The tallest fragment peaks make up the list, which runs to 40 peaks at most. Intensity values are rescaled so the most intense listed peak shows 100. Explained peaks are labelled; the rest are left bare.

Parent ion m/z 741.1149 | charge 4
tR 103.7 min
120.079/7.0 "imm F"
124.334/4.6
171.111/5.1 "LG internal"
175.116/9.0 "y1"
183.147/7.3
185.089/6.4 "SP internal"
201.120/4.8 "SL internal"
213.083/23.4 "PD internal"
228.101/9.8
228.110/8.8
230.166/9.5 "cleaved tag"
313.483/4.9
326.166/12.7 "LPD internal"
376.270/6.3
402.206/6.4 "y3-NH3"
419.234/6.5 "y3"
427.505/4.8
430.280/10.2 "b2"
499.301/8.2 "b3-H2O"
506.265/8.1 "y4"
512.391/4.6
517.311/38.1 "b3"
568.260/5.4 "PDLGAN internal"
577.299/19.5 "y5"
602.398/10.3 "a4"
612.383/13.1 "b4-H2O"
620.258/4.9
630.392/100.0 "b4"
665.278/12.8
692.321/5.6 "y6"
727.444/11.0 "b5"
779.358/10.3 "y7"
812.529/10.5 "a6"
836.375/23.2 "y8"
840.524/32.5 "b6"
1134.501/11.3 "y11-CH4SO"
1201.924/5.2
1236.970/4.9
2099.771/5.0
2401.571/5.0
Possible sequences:
* (tmt)-TVSLPLPDLGANNLETNM(ox)GSDASPFR | 90%
Modifications: a TMT 6/10/11-plex tag on the N-terminus and oxidation on M18 | Formula: C124[13C]4H206N33[15N]O44S | Mass error: -15.1 ppm | Matched intensity: 82% | Organism: Mus musculus | Measured neutral mass: 2960.430 Da

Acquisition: Origin (species): Mus musculus. Experimental condition: run type: fraction series; material: striatum; mixed conditions: vehicle + L-dopa and sitagliptin + L-dopa; fraction: fraction 05. Proteins were proteolysed with trypsin. Spectra were recorded on Orbitrap Exploris 240 using HCD fragmentation.